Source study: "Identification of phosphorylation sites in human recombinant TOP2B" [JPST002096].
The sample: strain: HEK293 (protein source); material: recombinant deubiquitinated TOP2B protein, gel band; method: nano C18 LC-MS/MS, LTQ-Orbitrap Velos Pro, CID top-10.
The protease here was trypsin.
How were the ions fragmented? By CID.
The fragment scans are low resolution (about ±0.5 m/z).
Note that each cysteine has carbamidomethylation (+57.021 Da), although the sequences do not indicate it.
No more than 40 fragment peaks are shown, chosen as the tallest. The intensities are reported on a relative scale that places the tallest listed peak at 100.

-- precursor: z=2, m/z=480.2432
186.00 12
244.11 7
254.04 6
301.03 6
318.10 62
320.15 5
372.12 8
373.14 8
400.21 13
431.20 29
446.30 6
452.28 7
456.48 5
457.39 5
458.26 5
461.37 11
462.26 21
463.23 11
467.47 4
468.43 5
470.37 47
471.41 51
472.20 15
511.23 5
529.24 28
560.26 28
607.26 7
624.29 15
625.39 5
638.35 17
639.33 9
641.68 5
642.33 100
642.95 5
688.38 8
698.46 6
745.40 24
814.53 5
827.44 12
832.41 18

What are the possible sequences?
GTIQELGQN, high

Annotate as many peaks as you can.
y3: 318.10
y4: 431.20
y5: 560.26
y6: 688.38
b4: 400.21
b5: 529.24
b6: 642.33
b8: 827.44
y3-NH3: 301.03
b3-H2O: 254.04
b5-H2O: 511.23
b6-H2O: 624.29
prec-H2O(2+): 471.41